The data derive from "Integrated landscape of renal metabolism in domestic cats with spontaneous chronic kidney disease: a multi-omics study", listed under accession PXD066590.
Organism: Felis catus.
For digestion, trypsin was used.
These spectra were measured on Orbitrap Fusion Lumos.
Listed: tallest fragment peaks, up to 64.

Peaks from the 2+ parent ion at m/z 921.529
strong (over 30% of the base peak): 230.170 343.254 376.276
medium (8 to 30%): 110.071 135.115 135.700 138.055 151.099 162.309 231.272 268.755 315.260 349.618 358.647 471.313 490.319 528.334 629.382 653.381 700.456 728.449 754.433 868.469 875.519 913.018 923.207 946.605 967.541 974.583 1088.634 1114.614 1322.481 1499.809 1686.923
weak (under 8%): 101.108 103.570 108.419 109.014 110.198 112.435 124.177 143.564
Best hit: (tmt)-LGAGTVFVNTYNK(tmt), secure
PTMs: a TMT 6/10/11-plex tag on the N-terminus and a TMT 6/10/11-plex tag on K13
Molecular formula: C79[13C]8H138N18[15N]2O23
Calculated mass: 1841.0453 Da
Explained intensity: 69%
Bond coverage: 11 of 12
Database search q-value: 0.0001
Protein match: 10-formyltetrahydrofolate dehydrogenase (ALDH1L1, A0ABI7XFW3)
Position in protein: 853-865
Order taken from the database: G2-A3
Fragment ions:
* 376.276 = y1
* 490.319 = y2
* 653.381 = y3
* 754.433 = y4
* 868.469 = y5
* 967.541 = y6
* 1114.614 = y7
* 1499.809 = y12
* 343.254 = b1
* 471.313 = b3
* 528.334 = b4
* 629.382 = b5
* 728.449 = b6
* 875.519 = b7
* 974.583 = b8
* 1088.634 = b9
* 315.260 = a1
* 700.456 = a6
* 913.018 = precursor-NH3^2
* 230.170 = tag ion